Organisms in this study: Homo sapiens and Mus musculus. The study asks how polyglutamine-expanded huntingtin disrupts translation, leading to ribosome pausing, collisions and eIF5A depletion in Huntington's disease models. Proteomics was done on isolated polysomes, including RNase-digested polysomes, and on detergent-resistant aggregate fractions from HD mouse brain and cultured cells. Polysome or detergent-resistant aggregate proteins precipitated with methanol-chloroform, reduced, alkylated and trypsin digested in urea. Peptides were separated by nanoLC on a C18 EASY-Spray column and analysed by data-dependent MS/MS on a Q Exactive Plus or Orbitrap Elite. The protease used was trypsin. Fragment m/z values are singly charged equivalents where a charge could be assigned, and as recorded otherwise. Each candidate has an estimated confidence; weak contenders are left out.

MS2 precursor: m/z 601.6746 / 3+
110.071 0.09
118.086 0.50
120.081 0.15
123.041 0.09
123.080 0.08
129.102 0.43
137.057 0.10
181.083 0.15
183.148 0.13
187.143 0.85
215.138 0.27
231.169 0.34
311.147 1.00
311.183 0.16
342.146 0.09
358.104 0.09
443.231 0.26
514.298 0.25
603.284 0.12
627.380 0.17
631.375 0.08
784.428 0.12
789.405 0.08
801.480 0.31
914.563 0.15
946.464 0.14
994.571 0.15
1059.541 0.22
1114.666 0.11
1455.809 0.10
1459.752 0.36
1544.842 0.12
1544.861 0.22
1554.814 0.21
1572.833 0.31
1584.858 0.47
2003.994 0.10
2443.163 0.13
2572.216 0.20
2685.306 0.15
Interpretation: none found
Measured neutral mass: 1802.002 Da